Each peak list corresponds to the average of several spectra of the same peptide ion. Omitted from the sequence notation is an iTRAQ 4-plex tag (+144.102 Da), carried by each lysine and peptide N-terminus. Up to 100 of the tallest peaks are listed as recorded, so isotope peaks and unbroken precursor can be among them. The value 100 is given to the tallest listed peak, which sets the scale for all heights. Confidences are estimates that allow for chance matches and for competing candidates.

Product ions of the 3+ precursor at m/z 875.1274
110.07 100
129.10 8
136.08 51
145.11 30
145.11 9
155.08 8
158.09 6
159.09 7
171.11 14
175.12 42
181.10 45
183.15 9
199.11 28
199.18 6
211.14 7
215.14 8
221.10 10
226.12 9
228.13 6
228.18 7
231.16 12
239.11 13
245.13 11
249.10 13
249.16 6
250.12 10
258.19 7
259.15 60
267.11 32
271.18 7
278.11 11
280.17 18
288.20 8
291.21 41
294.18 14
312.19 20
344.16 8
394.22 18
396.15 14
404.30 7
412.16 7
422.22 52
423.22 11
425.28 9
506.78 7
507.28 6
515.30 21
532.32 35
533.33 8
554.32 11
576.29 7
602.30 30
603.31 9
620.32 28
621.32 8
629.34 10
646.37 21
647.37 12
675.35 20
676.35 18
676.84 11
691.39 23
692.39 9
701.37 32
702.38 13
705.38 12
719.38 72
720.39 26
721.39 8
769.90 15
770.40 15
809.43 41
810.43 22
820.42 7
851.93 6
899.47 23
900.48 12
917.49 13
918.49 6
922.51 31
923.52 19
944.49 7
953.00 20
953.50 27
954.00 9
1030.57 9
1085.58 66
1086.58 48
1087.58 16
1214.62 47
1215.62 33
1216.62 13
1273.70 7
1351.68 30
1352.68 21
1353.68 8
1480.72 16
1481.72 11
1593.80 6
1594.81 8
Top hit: NYPTVPTLLEHEYLYNPFLR
Confidence in the match: 0.99
Modified residues: only the fixed ones | Chemical formula: C122[13C]3H183N28[15N]O33 | Calculated monoisotopic mass: 2622.3604 Da
Fragment annotation: Imm-H at 110.07 | b5 at 719.38 | y8 at 1085.58 | b1 at 259.15 | b2 at 422.22 | Imm-Y at 136.08 | y8 isotope at 1086.58 | y9 at 1214.62 | internal PT-H2O at 181.10 | y1 at 175.12 | y6 at 809.43 | y4 at 532.32 | y9 isotope at 1215.62 | internal EH at 267.11 | b5-H2O at 701.37 | y7 at 922.51 | b4-H2O at 602.30 | y10 at 1351.68 | whole tag at 145.11 | b4 at 620.32 | internal PT at 199.11 | y15++ isotope at 953.50 | b5 isotope at 720.39 | b7-H2O at 899.47 | a5 at 691.39 | y6 isotope at 810.43 | y10 isotope at 1352.68 | y5 at 646.37 | y4-NH3 at 515.30 | internal PTL at 312.19 | y15++ at 953.00 | y7 isotope at 923.52 | a2 at 394.22 | y11 at 1480.72 | y8 2nd isotope at 1087.58 | b12++ at 769.90 | b12++ isotope at 770.40 | internal PT-CO at 171.11 | internal PTL-H2O at 294.18 | internal EHE at 396.15 | internal EH-H2O at 249.10 | internal EH-CO at 239.11 | y9 2nd isotope at 1216.62 | y17+++ at 702.38 | b7 at 917.49 | b7-H2O isotope at 900.48 | y5 isotope at 647.37 | a1 at 231.16 | b11++ at 705.38 | internal PF at 245.13 | internal YN at 278.11 | y11 isotope at 1481.72 | internal PTLLE at 554.32 | b2 isotope at 423.22 | internal YN-CO at 250.12 | y5-NH3 at 629.34 | b4-H2O isotope at 603.31 | b8 at 1030.57 | y15++ 2nd isotope at 954.00 | a5 isotope at 692.39 | internal PTLL at 425.28 | y4 isotope at 533.33 | b5 2nd isotope at 721.39 | internal TL at 215.14 | y10 2nd isotope at 1353.68 | b4 isotope at 621.32 | y12 isotope at 1594.81 | y2 at 288.20 | y2-NH3 at 271.18 | b7 isotope at 918.49 | y1-NH3 at 158.09 | y12 at 1593.80

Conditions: The sample was obtained from Plasmodium falciparum. These are HCD spectra.